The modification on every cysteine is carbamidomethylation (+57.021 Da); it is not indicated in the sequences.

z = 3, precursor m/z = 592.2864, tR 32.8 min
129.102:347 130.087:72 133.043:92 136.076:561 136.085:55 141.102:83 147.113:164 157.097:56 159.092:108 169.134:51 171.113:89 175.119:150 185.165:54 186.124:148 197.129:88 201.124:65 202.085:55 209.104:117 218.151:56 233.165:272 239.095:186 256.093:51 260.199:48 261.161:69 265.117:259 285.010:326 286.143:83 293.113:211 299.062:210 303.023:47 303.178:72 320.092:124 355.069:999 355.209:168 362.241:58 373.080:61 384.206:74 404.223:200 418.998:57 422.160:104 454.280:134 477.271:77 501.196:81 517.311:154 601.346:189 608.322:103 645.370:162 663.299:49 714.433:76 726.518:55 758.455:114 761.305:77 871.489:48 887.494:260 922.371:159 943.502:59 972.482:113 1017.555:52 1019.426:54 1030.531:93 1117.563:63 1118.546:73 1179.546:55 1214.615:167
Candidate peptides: {"GAIGDM[Oxidation]PSSGGDIFVHAK": "99%"}
Modified residues: oxidation on M6 | Formula: C76H119N21O26S | Calculated monoisotopic mass: 1773.8356 Da | Matched intensity: 19% | Bonds covered: 10 of 17 | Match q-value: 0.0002 | Protein: Dyp-type peroxidase C-terminal domain-containing protein (RRG08_012512, A0AAE1E1Y4) | Protein positions: 167-184 | Protein's organism: Elysia crispata | Observed mass: 1773.837 Da | Stretches of unproven order: G1-M6, G10-D12
Fragment assignments: 129.102 (y1-H2O); 130.087 (y1-NH3); 147.113 (y1); 201.124 (y2-NH3); 218.151 (y2); 355.209 (y3); 454.280 (y4); 601.346 (y5); 714.433 (y6); 943.502 (y9); 1030.531 (y10); 1117.563 (y11); 1214.615 (y12)

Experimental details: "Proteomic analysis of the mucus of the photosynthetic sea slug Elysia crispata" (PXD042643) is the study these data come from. Taxonomy: Elysia crispata. The proteins had been digested by trypsin. The measurements used Q Exactive as the mass spectrometer and HCD for fragmentation.